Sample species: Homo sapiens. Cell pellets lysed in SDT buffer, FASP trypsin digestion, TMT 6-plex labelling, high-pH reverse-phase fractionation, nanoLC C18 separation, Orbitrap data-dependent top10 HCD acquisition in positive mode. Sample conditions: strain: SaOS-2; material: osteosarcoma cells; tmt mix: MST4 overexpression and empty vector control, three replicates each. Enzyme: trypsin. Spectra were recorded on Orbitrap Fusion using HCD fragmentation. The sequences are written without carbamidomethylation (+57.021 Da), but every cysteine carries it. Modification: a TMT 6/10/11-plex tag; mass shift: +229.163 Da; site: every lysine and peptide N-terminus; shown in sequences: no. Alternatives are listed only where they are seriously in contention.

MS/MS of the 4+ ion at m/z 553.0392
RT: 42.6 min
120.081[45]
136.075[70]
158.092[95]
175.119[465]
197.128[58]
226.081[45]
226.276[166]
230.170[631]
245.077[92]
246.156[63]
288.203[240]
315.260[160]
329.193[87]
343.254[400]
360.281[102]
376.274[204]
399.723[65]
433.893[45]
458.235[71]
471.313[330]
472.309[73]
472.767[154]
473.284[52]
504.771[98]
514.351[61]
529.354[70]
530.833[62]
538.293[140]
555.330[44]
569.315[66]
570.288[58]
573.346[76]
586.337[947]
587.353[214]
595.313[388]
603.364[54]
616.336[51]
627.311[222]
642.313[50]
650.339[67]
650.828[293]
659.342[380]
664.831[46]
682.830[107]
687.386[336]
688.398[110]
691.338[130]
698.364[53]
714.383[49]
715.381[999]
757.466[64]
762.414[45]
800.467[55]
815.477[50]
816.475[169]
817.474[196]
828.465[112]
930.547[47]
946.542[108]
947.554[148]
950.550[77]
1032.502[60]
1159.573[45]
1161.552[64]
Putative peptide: LQDEIQNMKEEM(ox)AR
Probability correct: 90%
Also possible: LQDEIQNM(ox)KEEMAR (10%)
The peaks do not settle the modification site.
Mods: oxidation on M12
Formula: C86[13C]8H159N23[15N]2O31S2
Matched intensity: 65%
Bonds covered: 10 of 13
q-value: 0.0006
Protein's organism: Homo sapiens
Residues whose order the peaks leave open: K9-M12
Peak annotations, taking the likeliest candidate:
y1-NH3: 158.092
y1: 175.119
cleaved tag: 230.170
int DE: 245.077
y2: 246.156
a1: 315.260
y3-CH4SO: 329.193
b1: 343.254
y4-CH4SO: 458.235
b2: 471.313
y6-CH4SO^2: 472.767
y6^2: 504.771
y7-CH4SO^2: 538.293
b3-NH3: 569.315
y7^2: 570.288
b3: 586.337
y8-CH4SO^2: 595.313
y8^2: 627.311
y9-CH4SO^2: 659.342
y9-NH3^2: 682.830
a4: 687.386
y9^2: 691.338
b4: 715.381
a5: 800.467
b5: 828.465